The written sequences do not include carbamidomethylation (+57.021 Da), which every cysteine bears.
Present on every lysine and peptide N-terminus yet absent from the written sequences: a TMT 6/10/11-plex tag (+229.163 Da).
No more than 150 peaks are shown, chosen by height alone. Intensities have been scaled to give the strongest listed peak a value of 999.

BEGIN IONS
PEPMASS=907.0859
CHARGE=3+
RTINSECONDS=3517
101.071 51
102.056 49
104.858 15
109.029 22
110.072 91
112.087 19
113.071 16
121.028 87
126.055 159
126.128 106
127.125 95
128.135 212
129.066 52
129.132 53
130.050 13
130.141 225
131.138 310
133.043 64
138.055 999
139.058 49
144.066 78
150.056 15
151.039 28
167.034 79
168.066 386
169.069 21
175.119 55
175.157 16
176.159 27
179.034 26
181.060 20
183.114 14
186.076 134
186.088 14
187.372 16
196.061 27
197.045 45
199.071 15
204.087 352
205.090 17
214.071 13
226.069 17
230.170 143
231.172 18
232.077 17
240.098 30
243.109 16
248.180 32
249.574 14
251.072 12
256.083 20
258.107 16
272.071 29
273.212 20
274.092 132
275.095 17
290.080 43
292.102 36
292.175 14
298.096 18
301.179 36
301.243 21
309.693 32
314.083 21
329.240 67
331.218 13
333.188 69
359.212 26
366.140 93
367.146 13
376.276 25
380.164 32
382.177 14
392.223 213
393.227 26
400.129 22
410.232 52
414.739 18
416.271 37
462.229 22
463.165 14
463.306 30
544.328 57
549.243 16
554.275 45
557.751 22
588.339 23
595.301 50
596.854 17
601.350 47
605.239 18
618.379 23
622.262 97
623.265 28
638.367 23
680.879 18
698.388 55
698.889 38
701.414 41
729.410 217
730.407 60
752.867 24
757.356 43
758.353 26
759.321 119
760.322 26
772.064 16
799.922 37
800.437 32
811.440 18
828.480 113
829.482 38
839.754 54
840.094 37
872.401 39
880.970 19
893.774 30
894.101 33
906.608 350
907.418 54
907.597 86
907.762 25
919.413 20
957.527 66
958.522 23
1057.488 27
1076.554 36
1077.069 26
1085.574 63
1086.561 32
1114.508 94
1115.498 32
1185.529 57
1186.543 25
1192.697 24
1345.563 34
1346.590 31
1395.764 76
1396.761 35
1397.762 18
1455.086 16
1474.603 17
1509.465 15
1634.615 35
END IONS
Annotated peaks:
- 175.119: y1 +R
- 333.188: y3 +GT
- 462.229: y4 +E
- 622.262: y5 +C
- 759.321: y6 +H
- 380.164: y6++
- 872.401: y7 +I
- 1057.488: y9 +GQ
- 1114.508: y10 +G
- 557.751: y10++
- 1185.529: y11 +A
- 1345.563: y12 +C
- 1474.603: y13 +E
- 1634.615: y14 +C
- 329.240: b1 +V
- 416.271: b2 +S
- 544.328: b3 +Q
- 601.350: b4 +G
- 729.410: b5 +Q
- 828.480: b6 +V
- 957.527: b7 +E
- 1085.574: b8 +Q
- 605.239: y5-NH3
- 549.243: y10-NH3++
- 811.440: b6-NH3
- 301.243: a1
- 701.414: a5
- 186.088: internal AGG
- 243.109: internal GGQ
- 101.071: immonium Q
- 102.056: immonium E
- 110.072: immonium H
- 112.087: immonium R-NH3
- 133.043: immonium C(cam)
- 230.170: cleaved tag
- 126.128: reporter
- 127.125: reporter
- 128.135: reporter
- 129.132: reporter
- 130.141: reporter
- 131.138: reporter
- 231.172: cleaved tag M+1
- 623.265: y5 M+1
- 730.407: b5 M+1
- 760.322: y6 M+1
- 829.482: b6 M+1
Peptide call: VSQGQVEQCECAGGQIHCEGTR
Certainty: very likely
Molecular formula: C104[13C]4H176N35[15N]O40S3
Calculated monoisotopic mass: 2718.2111 Da
Precursor error: +9.1 ppm
Explained intensity: 37%
Bond coverage: 19 of 21
Protein's organism: Canis lupus
Precursor neutral mass: 2718.236 Da

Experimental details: This one is from Canis lupus familiaris. The sample: material: blood plasma. Proteins were proteolysed with trypsin. Spectra from Q Exactive Plus.